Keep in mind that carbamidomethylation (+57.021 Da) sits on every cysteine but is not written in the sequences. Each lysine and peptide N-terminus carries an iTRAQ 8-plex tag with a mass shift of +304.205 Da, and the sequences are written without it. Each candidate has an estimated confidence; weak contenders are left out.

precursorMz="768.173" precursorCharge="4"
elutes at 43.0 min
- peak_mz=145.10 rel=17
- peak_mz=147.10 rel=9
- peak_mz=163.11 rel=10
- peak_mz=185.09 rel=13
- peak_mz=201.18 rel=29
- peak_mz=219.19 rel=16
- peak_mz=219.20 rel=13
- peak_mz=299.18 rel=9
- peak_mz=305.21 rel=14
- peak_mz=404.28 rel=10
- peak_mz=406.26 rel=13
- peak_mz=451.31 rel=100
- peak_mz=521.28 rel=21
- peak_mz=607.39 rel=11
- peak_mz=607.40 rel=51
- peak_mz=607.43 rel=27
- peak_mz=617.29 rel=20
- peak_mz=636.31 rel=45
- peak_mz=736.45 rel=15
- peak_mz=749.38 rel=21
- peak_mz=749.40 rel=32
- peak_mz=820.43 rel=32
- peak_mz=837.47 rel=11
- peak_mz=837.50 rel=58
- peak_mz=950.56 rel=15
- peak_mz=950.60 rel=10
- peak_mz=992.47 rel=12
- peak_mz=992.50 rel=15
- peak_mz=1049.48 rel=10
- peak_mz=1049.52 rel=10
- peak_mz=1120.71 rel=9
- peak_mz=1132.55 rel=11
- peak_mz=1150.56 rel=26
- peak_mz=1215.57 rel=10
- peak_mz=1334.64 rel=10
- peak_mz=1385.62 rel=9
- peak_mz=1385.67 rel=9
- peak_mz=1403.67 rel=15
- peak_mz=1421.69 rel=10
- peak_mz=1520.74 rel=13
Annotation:
451.31  y1 +K
607.40  y3 +GV
736.45  y4 +E
837.50  y5 +T
950.60  y6 +I
406.26  b1 +T
521.28  b2 +N[+0.9840]
636.31  b3 +D
749.40  b4 +L
820.43  b5 +A
992.47  b7 +GD
1049.52  b8 +G
1150.56  b9 +T
1132.55  b9-H2O
1334.64  b11-H2O
1421.69  b12-H2O
1520.74  b13-H2O
305.21  cleaved tag
Suggested sequence: TN[+0.9840]DLAGDGTTTSVVLAQGLITEGVK
Certainty: very strong, 98%
Mods: deamidation on N2
Chemical formula: C118[13C]14H225N33[15N]2O47
Monoisotopic mass: 3068.6702 Da
Bonds covered: 13 of 24
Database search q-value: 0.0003
Measured neutral mass: 3068.663 Da
Stretches of unproven order: G6-D7, T10-L19, G23-V24

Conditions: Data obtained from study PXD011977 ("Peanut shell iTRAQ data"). Species: Arachis hypogaea. The sample: run type: fraction series; material: shell; extract: high-pH reversed-phase peptide fraction; itraq channels: mixed treatment conditions. The protease used was trypsin. Mass spectrometer: TripleTOF 5600.